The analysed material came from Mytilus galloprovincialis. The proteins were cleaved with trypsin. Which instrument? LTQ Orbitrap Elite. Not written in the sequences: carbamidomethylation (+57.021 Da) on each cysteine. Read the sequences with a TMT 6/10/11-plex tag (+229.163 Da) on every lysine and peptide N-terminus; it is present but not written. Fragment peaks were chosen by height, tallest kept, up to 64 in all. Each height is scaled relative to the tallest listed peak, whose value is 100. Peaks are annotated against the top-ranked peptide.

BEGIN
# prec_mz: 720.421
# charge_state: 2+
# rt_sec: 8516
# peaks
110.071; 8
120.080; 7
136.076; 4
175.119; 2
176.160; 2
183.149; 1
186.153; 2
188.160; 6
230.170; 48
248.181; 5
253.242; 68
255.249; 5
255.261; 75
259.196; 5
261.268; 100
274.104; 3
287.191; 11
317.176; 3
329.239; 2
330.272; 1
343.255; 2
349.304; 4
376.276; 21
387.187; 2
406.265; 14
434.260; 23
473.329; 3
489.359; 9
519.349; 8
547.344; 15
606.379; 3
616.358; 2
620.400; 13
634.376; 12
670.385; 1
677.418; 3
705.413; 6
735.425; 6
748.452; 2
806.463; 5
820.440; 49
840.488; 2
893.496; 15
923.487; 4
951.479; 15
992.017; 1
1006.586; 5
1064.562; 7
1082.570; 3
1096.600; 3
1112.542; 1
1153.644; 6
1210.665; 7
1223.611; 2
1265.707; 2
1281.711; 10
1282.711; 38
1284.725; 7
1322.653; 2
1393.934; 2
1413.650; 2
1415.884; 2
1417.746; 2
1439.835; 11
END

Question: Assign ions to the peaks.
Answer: immonium Y at 136.076, intact tag at 230.170, y1 at 376.276, y2 at 489.359, a3 at 606.379, y3 at 620.400, b3 at 634.376, a4 at 677.418, b4 at 705.413, y4 at 735.425, y5 at 806.463, b5 at 820.440, a6 at 923.487, b6 at 951.479, b7 at 1064.562, prec at 1439.835

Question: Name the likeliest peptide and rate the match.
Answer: QYIADMIK
Confidence in the match: highly likely

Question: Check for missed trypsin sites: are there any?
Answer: None.

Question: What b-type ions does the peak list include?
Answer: b3, b4, b5, b6 and b7.

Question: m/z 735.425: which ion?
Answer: It is y4 at m/z 735.425: the last 4 residues (DMIK), charge 1+.

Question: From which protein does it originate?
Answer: Novel STAND NTPase 3 domain-containing protein (MGAL_10B086214, A0A8B6EFP2), residues 705 to 712.